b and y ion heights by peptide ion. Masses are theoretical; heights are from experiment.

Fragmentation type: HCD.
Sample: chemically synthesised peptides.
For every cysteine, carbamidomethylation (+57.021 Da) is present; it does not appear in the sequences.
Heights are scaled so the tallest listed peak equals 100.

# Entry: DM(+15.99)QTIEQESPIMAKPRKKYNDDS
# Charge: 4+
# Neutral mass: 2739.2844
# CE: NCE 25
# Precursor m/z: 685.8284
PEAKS
106.050, 2 y1
263.070, 15 b2
391.128, 7 b3
492.176, 14 b4
554.959, 38 y14³⁺
583.970, 21 y15³⁺
605.260, 10 b5
625.828, 3 y10²⁺
626.984, 4 y16³⁺
661.347, 8 y11²⁺
669.670, 7 y17³⁺
712.685, 11 y18³⁺
726.867, 13 y12²⁺
734.303, 11 b6
750.379, 9 y19³⁺
783.409, 11 y13²⁺
784.062, 12 y20³⁺
826.748, 15 y21³⁺
831.935, 100 y14²⁺
862.361, 6 b7
875.451, 49 y15²⁺
939.973, 20 y16²⁺
991.404, 3 b8
1004.002, 8 y17²⁺
1068.523, 6 y18²⁺
1125.065, 2 y19²⁺
$$$$

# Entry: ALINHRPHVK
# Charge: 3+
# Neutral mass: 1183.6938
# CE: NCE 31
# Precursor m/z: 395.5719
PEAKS
147.113, 21 y1
185.128, 13 b2
246.181, 10 y2
387.230, 21 y6²⁺
444.252, 45 y7²⁺
470.267, 6 b8²⁺
480.293, 11 y4
500.794, 100 y8²⁺
557.336, 27 y9²⁺
636.394, 4 y5
773.453, 11 y6
887.496, 7 y7
$$$$

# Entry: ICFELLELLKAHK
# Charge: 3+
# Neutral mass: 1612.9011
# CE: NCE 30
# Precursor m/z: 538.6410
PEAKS
147.113, 12 y1
274.122, 43 b2
284.172, 9 y2
298.698, 1 y5²⁺
355.209, 11 y3
419.761, 2 y7²⁺
421.190, 2 b3
476.303, 6 y8²⁺
483.304, 16 y4
532.845, 19 y9²⁺
550.233, 13 b4
596.388, 18 y5
597.366, 24 y10²⁺
663.317, 9 b5
670.900, 100 y11²⁺
709.472, 21 y6
750.916, 96 y12²⁺
838.515, 35 y7
905.444, 7 b7
951.599, 27 y8
1018.528, 2 b8
1064.683, 15 y9
1193.725, 7 y10
$$$$

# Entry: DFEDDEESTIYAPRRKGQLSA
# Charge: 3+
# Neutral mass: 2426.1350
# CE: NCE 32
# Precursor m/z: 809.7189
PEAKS
263.103, 38 b2
392.145, 6 b3
506.804, 4 y9²⁺
507.172, 3 b4
542.323, 7 y10²⁺
603.346, 3 y6
622.199, 3 b5
623.854, 10 y11²⁺
680.396, 6 y12²⁺
730.920, 13 y13²⁺
774.436, 51 y14²⁺
838.958, 50 y15²⁺
903.479, 62 y16²⁺
960.992, 60 y17²⁺
1018.506, 100 y18²⁺
1083.027, 82 y19²⁺
$$$$

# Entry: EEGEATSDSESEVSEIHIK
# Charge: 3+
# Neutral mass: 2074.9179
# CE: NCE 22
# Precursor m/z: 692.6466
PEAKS
147.113, 3 y1
259.092, 14 b2
260.197, 2 y2
316.114, 2 b3
363.711, 3 y6²⁺
397.256, 4 y3
413.245, 2 y7²⁺
445.157, 3 b4
510.340, 3 y4
516.194, 2 b5
521.282, 5 y9²⁺
629.320, 7 y11²⁺
639.382, 4 y5
686.833, 10 y12²⁺
726.414, 17 y6
730.349, 55 y13²⁺
780.873, 91 y14²⁺
816.392, 100 y15²⁺
825.483, 8 y7
880.913, 5 y16²⁺
906.332, 1 b9
908.871, 2 b17²⁺
909.424, 59 y17²⁺
954.525, 3 y8
973.945, 2 y18²⁺
1035.375, 2 b10
1041.557, 7 y9
1251.450, 3 b12
1257.632, 2 y11
$$$$

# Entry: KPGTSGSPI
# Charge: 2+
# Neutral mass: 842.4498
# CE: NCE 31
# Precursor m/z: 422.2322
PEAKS
132.102, 1 y1
226.155, 5 b2
229.155, 91 y2
283.176, 1 b3
308.158, 1 b7²⁺
316.187, 1 y3
356.685, 4 b8²⁺
384.224, 2 b4
471.256, 2 b5
528.278, 8 b6
561.288, 1 y6
615.310, 100 b7
712.362, 1 b8
715.362, 1 y8
$$$$

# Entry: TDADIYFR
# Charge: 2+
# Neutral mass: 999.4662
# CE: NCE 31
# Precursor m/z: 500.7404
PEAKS
175.119, 23 y1
217.082, 89 b2
288.119, 13 b3
322.187, 12 y2
403.146, 18 b4
485.251, 61 y3
598.335, 61 y4
713.362, 57 y5
784.399, 100 y6
899.426, 29 y7
$$$$

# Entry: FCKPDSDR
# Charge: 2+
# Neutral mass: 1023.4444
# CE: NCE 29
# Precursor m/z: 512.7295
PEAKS
175.119, 22 y1
308.106, 40 b2
359.180, 9 y6²⁺
377.178, 16 y3
439.195, 15 y7²⁺
589.258, 100 y5
717.353, 35 y6
$$$$

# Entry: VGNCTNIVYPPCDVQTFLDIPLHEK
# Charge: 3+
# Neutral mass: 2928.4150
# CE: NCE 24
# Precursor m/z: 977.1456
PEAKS
136.074, 1 imm Y
147.113, 1 y1
157.097, 1 b2
271.140, 1 b3
276.155, 1 y2
413.214, 3 y3
431.171, 2 b4
482.777, 1 y8²⁺
526.298, 1 y4
532.218, 1 b5
556.311, 1 y9²⁺
606.835, 2 y10²⁺
623.351, 17 y5
646.261, 3 b6
670.864, 2 y11²⁺
720.398, 1 y12²⁺
736.435, 7 y6
759.345, 9 b7
777.912, 1 y13²⁺
851.462, 7 y7
857.927, 1 y14²⁺
858.414, 11 b8
906.453, 3 y15²⁺
954.980, 100 y16²⁺
964.546, 7 y8
1021.477, 25 b9
1036.511, 24 y17²⁺
1086.046, 10 y18²⁺
1111.615, 5 y9
1118.530, 1 b10
1142.588, 2 y19²⁺
1199.609, 3 y20²⁺
1212.662, 7 y10
1250.133, 2 y21²⁺
1327.641, 1 b23²⁺
1330.148, 1 y22²⁺
1340.721, 3 y11
1439.789, 1 y12
1490.640, 1 b13
1554.816, 1 y13
1589.709, 1 b14
1811.900, 1 y15
1908.952, 1 y16
$$$$

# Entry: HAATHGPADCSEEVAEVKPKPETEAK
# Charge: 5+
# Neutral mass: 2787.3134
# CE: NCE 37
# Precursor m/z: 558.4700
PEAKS
147.113, 16 y1
209.103, 39 b2
218.150, 35 y2
259.627, 13 b5²⁺
280.140, 7 b3
288.138, 19 b6²⁺
336.664, 9 b7²⁺
337.671, 6 y6²⁺
347.193, 5 y3
372.183, 38 b8²⁺
381.188, 12 b4
429.696, 96 b9²⁺
442.914, 4 y12³⁺
448.240, 16 y4
450.245, 9 y8²⁺
475.936, 2 y13³⁺
509.712, 40 b10²⁺
514.293, 17 y9²⁺
518.247, 19 b5
553.228, 27 b11²⁺
563.827, 12 y10²⁺
575.268, 18 b6
577.283, 4 y5
617.749, 44 b12²⁺
628.348, 9 y11²⁺
663.867, 44 y12²⁺
672.321, 1 b7
674.336, 84 y6
682.270, 37 b13²⁺
713.401, 13 y13²⁺
731.804, 4 b14²⁺
743.358, 7 b8
767.323, 2 b15²⁺
777.922, 8 y14²⁺
802.430, 8 y7
842.444, 2 y15²⁺
858.385, 14 b9
899.483, 100 y8
1018.416, 2 b10
1027.578, 17 y9
1126.647, 5 y10
1234.491, 2 b12
1255.689, 2 y11
1326.726, 3 y12
1363.533, 1 b13
$$$$

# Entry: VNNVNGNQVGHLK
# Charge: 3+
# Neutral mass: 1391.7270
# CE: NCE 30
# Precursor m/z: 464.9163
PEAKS
147.113, 27 y1
214.119, 81 b2
227.642, 2 y4²⁺
260.197, 25 y2
277.176, 2 y5²⁺
328.162, 52 b3
397.256, 15 y3
398.227, 2 y7²⁺
426.738, 11 y8²⁺
427.230, 15 b4
454.277, 100 y4
483.759, 29 y9²⁺
533.294, 13 y10²⁺
541.273, 6 b5
553.346, 60 y5
590.315, 10 y11²⁺
598.294, 6 b6
647.337, 18 y12²⁺
681.404, 23 y6
795.447, 14 y7
840.396, 2 b8
852.469, 42 y8
966.512, 87 y9
1065.580, 11 y10
$$$$